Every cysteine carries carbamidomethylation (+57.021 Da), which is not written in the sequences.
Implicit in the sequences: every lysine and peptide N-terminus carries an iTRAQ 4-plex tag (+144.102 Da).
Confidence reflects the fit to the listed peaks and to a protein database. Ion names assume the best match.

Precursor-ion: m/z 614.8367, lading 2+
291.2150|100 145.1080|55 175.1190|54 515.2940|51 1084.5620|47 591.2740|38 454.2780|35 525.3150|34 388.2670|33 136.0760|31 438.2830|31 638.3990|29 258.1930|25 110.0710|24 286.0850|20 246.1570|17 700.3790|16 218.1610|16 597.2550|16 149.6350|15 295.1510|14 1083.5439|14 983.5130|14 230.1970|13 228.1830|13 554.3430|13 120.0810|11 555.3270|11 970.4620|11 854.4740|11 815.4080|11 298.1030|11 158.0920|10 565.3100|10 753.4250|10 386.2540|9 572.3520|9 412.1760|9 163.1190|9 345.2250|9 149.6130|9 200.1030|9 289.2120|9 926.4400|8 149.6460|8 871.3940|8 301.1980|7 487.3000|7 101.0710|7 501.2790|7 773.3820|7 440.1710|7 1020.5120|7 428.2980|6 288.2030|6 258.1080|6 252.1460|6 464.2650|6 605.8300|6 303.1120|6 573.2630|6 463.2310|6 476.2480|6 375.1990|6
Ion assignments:
291.2150	y1
438.2830	y2
525.3150	y3
638.3990	y4
753.4250	y5
854.4740	y6
983.5130	y7
246.1570	b1
375.1990	b2
476.2480	b3
591.2740	b4
573.2630	b4-H2O
773.3820	b6-H2O
218.1610	a1
605.8300	p-H2O(2+)
120.0810	imm. F
145.1080	whole tag
Putative peptide: TETDLSFK (very strong)
Calculated mass: 1227.6591 Da
Explained intensity: 37%
Cleavages seen: 7 of 7
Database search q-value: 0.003
Organism: Mus musculus

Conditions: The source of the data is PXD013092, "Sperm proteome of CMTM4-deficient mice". The sample under study is from Mus musculus. Experimental condition: material: sperm; itraq mix: Cmtm4 knockout and wild type. The peptides result from digestion with trypsin. Data acquired on Q Exactive.